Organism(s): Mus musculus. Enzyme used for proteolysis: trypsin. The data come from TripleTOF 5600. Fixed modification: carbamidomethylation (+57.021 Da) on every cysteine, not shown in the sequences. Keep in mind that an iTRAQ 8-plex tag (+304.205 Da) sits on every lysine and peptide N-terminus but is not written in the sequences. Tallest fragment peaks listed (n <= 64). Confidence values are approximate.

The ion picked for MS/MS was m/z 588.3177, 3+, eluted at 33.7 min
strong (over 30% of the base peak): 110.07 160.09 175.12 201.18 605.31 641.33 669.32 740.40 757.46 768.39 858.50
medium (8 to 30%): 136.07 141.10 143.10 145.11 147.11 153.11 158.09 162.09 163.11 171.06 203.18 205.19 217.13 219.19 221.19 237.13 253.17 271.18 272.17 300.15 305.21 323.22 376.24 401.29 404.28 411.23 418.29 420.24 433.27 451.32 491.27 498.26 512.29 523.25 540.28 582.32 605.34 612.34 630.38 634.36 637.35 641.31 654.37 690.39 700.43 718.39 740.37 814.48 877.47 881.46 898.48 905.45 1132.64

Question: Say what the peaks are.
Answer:
175.12 y1
272.17 y2
654.37 y5
898.48 y7
376.24 b1
491.27 b2
605.31 b3
718.39 b4
158.09 y1-NH3
411.23 y3-NH3
540.28 y4-NH3
637.35 y5-NH3
881.46 y7-NH3
582.32 precursor-H2O^3+
305.21 cleaved tag

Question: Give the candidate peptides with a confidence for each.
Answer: ADNIFPFPERPR (0.99)

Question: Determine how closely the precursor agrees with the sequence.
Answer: Calculation gives m/z 588.3229, hence an error of -8.9 ppm.

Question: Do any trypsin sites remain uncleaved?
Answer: No, none.